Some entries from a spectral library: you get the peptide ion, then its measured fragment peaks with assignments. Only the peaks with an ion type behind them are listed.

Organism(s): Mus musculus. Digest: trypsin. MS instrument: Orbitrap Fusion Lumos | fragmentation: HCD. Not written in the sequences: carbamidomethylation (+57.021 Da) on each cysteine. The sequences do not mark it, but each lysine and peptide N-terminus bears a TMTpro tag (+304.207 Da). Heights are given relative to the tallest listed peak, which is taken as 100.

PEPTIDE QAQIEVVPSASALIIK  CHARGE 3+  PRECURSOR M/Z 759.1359
102.055	2	imm(E)
157.097	3	internal PS-CO
167.082	7	internal PS-H2O
185.092	7	internal PS
238.119	20	internal PSA-H2O
243.134	10	internal IE
256.129	9	internal PSA
272.161	3	internal SAL
305.214	5	tag ion
342.203	3	internal IEV
343.161	10	internal PSAS
414.199	10	internal PSASA
433.273	14	b(1)
451.320	82	y(1)
487.286	32	b(2)-NH3
504.311	12	b(2)
527.283	16	internal PSASAL
564.405	100	y(2)
632.370	55	b(3)
677.489	43	y(3)
745.454	21	b(4)
753.452	2	precursor-NH3^3+
790.574	21	y(4)
846.501	2	a(5)
861.611	5	y(5)
874.497	64	b(5)
945.571	4	a(6)
948.643	5	y(6)
973.565	62	b(6)
1019.681	3	y(7)
1044.638	4	a(7)
1072.633	90	b(7)
1203.765	17	y(9)
Reliability: 99%

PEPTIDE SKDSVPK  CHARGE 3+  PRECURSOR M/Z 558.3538
305.215	24	tag ion
392.250	14	b(1)
451.320	51	y(1)
470.292	20	b(3)^2+
513.809	15	b(4)^2+
548.374	100	y(2)
563.344	17	b(5)^2+
563.845	21	b(5)^2+ iso1
734.474	13	y(4)
1026.610	7	b(4)
1097.677	10	a(5)
1125.679	12	b(5)
Reliability: 99%

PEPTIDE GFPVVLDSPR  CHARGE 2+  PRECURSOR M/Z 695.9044
120.081	10	imm(F)
175.119	32	y(1)
255.145	16	y(2)-NH3
272.172	11	y(2)
296.197	10	internal PVV
305.214	33	tag ion
359.204	100	y(3)
362.236	19	b(1)
481.310	9	a(2)
509.304	27	b(2)
686.379	6	y(6)
705.426	17	b(4)
804.494	13	b(5)
882.506	19	y(8)
1032.605	20	b(7)
Reliability: 99%